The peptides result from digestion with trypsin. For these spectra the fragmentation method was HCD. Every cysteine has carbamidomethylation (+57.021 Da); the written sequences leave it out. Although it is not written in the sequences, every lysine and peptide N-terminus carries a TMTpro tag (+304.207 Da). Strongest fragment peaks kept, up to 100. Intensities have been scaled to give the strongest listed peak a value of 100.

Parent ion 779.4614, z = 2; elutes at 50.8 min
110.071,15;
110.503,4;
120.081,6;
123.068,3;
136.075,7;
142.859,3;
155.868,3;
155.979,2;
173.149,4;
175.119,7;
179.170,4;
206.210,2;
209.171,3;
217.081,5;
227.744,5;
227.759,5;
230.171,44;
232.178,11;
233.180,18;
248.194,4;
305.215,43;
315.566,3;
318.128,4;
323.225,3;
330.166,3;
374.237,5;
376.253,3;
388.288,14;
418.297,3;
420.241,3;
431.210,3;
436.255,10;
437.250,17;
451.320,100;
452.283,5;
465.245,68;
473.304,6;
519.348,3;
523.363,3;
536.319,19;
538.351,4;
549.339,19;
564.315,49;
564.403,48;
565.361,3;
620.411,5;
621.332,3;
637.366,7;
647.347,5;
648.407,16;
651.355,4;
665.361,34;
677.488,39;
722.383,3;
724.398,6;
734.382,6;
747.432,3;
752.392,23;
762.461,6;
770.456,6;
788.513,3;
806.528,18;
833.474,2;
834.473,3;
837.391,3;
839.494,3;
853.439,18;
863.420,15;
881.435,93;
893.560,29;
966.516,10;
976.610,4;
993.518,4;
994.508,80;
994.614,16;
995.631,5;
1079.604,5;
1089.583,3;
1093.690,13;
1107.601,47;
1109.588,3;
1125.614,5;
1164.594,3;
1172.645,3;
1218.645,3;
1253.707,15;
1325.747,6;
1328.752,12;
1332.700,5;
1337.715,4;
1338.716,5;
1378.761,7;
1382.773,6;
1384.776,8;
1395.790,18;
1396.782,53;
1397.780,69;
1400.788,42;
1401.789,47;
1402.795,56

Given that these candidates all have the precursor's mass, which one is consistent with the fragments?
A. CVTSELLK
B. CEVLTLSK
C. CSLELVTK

The answer is CVTSELLK, option A. Matched b and y ion counts: 14 for A, 5 for B and 6 for C.

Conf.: 99%
Fragment matches: {"217.081": "int SE", "305.215": "intact tag", "318.128": "int TSE", "330.166": "int SEL", "437.250": "a1", "451.320": "y1", "465.245": "b1", "536.319": "a2", "564.315": "b2", "564.403": "y2", "637.366": "a3", "647.347": "b3-H2O", "665.361": "b3", "677.488": "y3", "724.398": "a4", "734.382": "b4-H2O", "752.392": "b4", "770.456": "parent-H2O 2+", "788.513": "y4-H2O", "806.528": "y4", "853.439": "a5", "863.420": "b5-H2O", "881.435": "b5", "893.560": "y5", "976.610": "y6-H2O", "994.508": "b6", "994.614": "y6", "1079.604": "a7", "1089.583": "b7-H2O", "1093.690": "y7", "1107.601": "b7"}